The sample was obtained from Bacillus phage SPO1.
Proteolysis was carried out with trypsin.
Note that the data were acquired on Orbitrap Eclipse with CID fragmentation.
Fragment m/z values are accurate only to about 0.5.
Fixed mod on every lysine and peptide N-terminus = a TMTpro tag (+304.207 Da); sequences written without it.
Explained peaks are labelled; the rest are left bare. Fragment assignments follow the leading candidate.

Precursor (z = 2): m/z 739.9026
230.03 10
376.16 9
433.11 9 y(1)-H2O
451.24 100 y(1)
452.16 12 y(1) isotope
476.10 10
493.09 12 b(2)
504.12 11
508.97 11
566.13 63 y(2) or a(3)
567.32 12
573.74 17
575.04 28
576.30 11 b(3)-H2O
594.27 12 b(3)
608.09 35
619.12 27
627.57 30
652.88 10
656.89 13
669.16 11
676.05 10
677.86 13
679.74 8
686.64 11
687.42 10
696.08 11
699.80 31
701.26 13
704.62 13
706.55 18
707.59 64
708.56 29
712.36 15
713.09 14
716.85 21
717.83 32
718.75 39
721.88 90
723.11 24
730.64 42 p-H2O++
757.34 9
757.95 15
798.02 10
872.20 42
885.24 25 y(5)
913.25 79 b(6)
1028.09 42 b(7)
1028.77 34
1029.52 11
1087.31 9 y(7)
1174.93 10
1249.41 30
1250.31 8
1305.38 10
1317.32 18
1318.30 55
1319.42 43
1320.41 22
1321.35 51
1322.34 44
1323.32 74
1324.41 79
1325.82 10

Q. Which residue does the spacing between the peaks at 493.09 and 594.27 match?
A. The two peaks differ by 101.18; this matches threonine (T), residue mass 101.05.

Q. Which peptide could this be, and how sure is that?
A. STTFGDDK [98%]

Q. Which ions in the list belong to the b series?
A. b2, b3, b6 and b7.

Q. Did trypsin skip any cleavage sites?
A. None.

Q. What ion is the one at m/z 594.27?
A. m/z 594.27 = b(3); the first 3 residues (STT), charge 1+.

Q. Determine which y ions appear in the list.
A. y1, y5 and y7.